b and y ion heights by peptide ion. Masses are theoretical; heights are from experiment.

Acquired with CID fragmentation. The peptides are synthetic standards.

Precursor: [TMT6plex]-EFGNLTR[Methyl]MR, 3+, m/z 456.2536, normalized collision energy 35
153.583 / 1 y_2++
175.119 / 44 y_1
238.642 / 2 y_3++
289.166 / 12 y_4++
306.159 / 27 y_2
345.708 / 14 y_5++
359.213 / 44 b_1
402.729 / 18 y_6++
431.240 / 60 y_7++
476.276 / 9 y_3
504.774 / 59 y_8++
506.281 / 39 b_2
531.301 / 70 b_7++
563.303 / 44 b_3
577.324 / 13 y_4
596.821 / 77 b_8++
677.346 / 100 b_4
690.408 / 2 y_5
790.430 / 17 b_5
891.477 / 9 b_6

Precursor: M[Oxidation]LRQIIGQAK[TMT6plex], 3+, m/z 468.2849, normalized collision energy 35
273.147 / 2 b_4++
288.189 / 9 y_3++
316.700 / 27 y_4++
329.689 / 13 b_5++
373.242 / 17 y_5++
376.276 / 77 y_1
386.231 / 44 b_6++
414.742 / 22 b_7++
417.228 / 3 b_3
429.784 / 4 y_6++
447.313 / 85 y_2
478.771 / 29 b_8++
493.813 / 2 y_7++
514.289 / 100 b_9++
545.286 / 2 b_4
571.864 / 14 y_8++
575.371 / 11 y_3
628.406 / 3 y_9++
632.393 / 34 y_4
658.370 / 25 b_5
745.477 / 1 y_5
771.455 / 28 b_6
828.476 / 8 b_7

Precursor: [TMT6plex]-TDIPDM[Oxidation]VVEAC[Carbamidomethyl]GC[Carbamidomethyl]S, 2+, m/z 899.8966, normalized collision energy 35
266.081 / 1 y_2
323.102 / 5 y_3
331.218 / 3 b_1
446.245 / 42 b_2
483.133 / 24 y_4
554.170 / 24 y_5
559.329 / 100 b_3
656.382 / 1 b_4
683.212 / 38 y_6
771.409 / 4 b_5
782.281 / 22 y_7
881.349 / 10 y_8
918.444 / 13 b_6
1017.512 / 31 b_7
1028.385 / 3 y_9
1116.581 / 71 b_8
1240.464 / 73 y_11
1245.623 / 44 b_9
1316.661 / 37 b_10
1353.548 / 2 y_12
1476.691 / 16 b_11
1533.713 / 4 b_12

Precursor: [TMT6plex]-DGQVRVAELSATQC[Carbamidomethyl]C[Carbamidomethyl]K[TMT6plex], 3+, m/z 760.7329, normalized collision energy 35
345.197 / 15 b_1
348.672 / 1 y_3++
376.276 / 30 y_1
393.227 / 8 b_5++
402.219 / 4 b_2
412.701 / 3 y_4++
442.761 / 4 b_6++
463.225 / 4 y_5++
478.280 / 8 b_7++
530.277 / 15 b_3
536.306 / 27 y_2
542.260 / 3 y_7++
542.801 / 45 b_8++
599.343 / 18 b_9++
629.346 / 18 b_4
642.859 / 20 b_10++
663.323 / 5 y_9++
678.378 / 22 b_11++
696.337 / 59 y_3
698.842 / 5 y_10++
728.901 / 100 b_12++
748.376 / 7 y_11++
785.447 / 7 b_5
792.931 / 36 b_13++
824.396 / 24 y_4
826.427 / 14 y_12++
872.946 / 9 b_14++
875.961 / 8 y_13++
884.515 / 3 b_6
925.443 / 28 y_5
939.990 / 8 y_14++
952.961 / 14 b_15++
955.552 / 5 b_7
968.501 / 68 y_15++
996.480 / 15 y_6
1083.512 / 18 y_7
1084.595 / 12 b_8
1196.596 / 16 y_8
1197.679 / 11 b_9
1284.711 / 3 b_10
1325.639 / 3 y_9
1355.748 / 5 b_11
1396.676 / 3 y_10
1456.796 / 3 b_12
1495.745 / 3 y_11

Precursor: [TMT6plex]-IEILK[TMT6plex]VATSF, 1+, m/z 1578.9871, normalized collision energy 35
472.297 / 4 b_2
585.381 / 9 b_3
698.465 / 14 b_4
881.529 / 8 y_6
994.613 / 6 y_7
1055.723 / 100 b_5
1107.698 / 7 y_8
1154.791 / 76 b_6
1225.828 / 62 b_7
1236.740 / 8 y_9
1326.876 / 27 b_8
1413.908 / 17 b_9

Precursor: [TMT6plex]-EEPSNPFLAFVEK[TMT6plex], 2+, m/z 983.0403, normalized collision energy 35
359.213 / 24 b_1
376.276 / 34 y_1
488.255 / 71 b_2
505.318 / 30 y_2
585.308 / 5 b_3
604.387 / 27 y_3
647.374 / 2 y_9++
672.340 / 10 b_4
690.890 / 1 y_10++
739.416 / 2 y_11++
751.455 / 52 y_4
786.383 / 79 b_5
803.938 / 2 y_12++
822.492 / 54 y_5
883.436 / 5 b_6
935.576 / 25 y_6
1030.504 / 25 b_7
1082.645 / 8 y_7
1143.588 / 37 b_8
1179.698 / 93 y_8
1214.625 / 38 b_9
1293.740 / 11 y_9
1361.694 / 23 b_10
1380.772 / 6 y_10
1460.762 / 23 b_11
1477.825 / 100 y_11
1589.805 / 31 b_12
1606.868 / 19 y_12

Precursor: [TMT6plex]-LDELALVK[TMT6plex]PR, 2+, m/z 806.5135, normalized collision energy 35
272.172 / 7 y_2
343.254 / 15 b_1
458.281 / 97 b_2
513.355 / 9 y_7++
577.877 / 45 y_8++
587.324 / 77 b_3
629.430 / 36 y_3
635.390 / 8 y_9++
670.931 / 39 b_8++
700.408 / 35 b_4
719.458 / 17 b_9++
728.498 / 100 y_4
771.445 / 53 b_5
841.582 / 43 y_5
884.529 / 39 b_6
912.619 / 45 y_6
983.597 / 32 b_7
1025.703 / 58 y_7
1154.746 / 98 y_8
1269.773 / 44 y_9
1340.855 / 21 b_8
1437.908 / 10 b_9

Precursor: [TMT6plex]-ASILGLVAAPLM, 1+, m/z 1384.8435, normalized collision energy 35
501.323 / 6 b_3
614.407 / 12 b_4
671.429 / 22 b_5
784.513 / 38 b_6
883.581 / 50 b_7
884.527 / 3 y_9
954.619 / 72 b_8
997.611 / 2 y_10
1025.656 / 100 b_9
1122.708 / 2 b_10
1235.792 / 12 b_11

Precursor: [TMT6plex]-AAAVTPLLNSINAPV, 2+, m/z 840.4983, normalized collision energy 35
286.176 / 3 y_3
301.207 / 17 b_1
372.244 / 11 b_2
400.219 / 9 y_4
443.282 / 6 b_3
513.303 / 100 y_5
542.350 / 9 b_4
600.335 / 3 y_6
643.398 / 23 b_5
714.378 / 6 y_7
740.450 / 11 b_6
853.534 / 6 b_7
966.619 / 9 b_8
1037.599 / 9 y_10
1080.661 / 6 b_9
1138.647 / 6 y_11
1280.778 / 9 b_11
1308.752 / 6 y_13
1379.789 / 11 y_14
1394.820 / 6 b_12
1465.858 / 66 b_13

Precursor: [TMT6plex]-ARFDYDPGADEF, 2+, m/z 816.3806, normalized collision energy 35
499.251 / 32 b_6++
538.214 / 4 y_5
576.288 / 1 b_8++
611.806 / 2 b_9++
635.267 / 68 y_6
669.320 / 29 b_10++
719.404 / 12 b_4
733.841 / 16 b_11++
750.294 / 1 y_7
882.467 / 2 b_5
913.357 / 2 y_8
997.494 / 100 b_6
1222.605 / 1 b_9